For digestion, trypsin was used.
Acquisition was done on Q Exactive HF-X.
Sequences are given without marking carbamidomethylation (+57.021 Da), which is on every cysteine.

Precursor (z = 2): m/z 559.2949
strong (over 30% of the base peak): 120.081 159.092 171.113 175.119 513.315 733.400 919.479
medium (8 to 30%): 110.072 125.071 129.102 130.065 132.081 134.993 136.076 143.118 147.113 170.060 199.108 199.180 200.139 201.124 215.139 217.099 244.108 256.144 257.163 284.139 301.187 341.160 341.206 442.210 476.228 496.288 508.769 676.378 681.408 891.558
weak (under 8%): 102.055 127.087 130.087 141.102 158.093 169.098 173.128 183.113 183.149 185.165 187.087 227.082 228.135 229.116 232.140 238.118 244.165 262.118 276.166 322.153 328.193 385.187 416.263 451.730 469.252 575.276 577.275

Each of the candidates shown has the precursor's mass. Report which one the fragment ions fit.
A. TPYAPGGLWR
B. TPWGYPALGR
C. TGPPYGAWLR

Answer: B
Count of matched b and y ions: 4 for A, 12 for B and 2 for C.

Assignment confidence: almost certain
Fragment annotation: 733.400 is y7, 513.315 is y5, 159.092 is W immonium, 919.479 is y8, 171.113 is a2, 175.119 is y1, 136.076 is Y immonium, 284.139 is internal-PW, 199.108 is b2, 256.144 is internal-PW-CO, 676.378 is y6, 508.769 is y9++, 341.160 is internal-PWG, 244.108 is internal-WG, 442.210 is b4, 257.163 is y5++, 496.288 is y5-NH3, 158.093 is y1-NH3, 169.098 is internal-PA, 232.140 is y2, 141.102 is internal-PA-CO, 451.730 is y8-NH3++, 416.263 is y4, 385.187 is b3